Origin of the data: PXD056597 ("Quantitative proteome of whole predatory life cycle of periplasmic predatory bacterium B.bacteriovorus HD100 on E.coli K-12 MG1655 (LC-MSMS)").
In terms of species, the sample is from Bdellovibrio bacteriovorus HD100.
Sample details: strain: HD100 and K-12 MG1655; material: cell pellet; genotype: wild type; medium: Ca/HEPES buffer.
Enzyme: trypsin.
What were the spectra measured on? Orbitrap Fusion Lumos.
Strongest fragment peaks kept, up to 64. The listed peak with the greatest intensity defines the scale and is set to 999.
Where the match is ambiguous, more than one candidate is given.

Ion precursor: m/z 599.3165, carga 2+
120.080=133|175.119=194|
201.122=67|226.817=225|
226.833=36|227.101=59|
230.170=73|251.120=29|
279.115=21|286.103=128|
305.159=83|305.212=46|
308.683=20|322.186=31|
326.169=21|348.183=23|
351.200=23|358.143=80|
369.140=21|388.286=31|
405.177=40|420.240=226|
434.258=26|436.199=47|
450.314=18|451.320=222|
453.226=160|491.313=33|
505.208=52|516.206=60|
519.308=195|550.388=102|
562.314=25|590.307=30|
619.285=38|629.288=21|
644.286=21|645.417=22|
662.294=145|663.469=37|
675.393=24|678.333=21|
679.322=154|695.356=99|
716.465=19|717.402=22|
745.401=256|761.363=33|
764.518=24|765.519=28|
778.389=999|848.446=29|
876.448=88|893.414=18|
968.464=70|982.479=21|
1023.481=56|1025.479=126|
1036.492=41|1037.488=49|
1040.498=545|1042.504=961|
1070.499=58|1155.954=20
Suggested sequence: [TMTpro]-DVPEMFR
Assignment confidence: 95%
Mods: a TMTpro tag on the N-terminus | Calculated mass: 1196.6184 Da | Precursor mass error: +0.0 ppm | Matched intensity: 47% | Bond coverage: 5 of 6 | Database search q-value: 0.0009 | Neutral mass: 1196.618 Da
Explained peaks:
- y1, 175.119
- y2, 322.186
- y3, 453.226
- y5, 679.322
- y6, 778.389
- b1, 420.240
- b2, 519.308
- b4, 745.401
- b5, 876.448
- y2-NH3, 305.159
- y3-NH3, 436.199
- y5-NH3, 662.294
- y6-NH3, 761.363
- a2, 491.313
- a5, 848.446
- p-H2O²⁺, 590.307
- int PE, 227.101
- int MF-CO, 251.120
- int MF, 279.115
- int VPE, 326.169
- int PEM, 358.143
- int PEMF, 505.208
- imm. F, 120.080
- whole tag, 305.212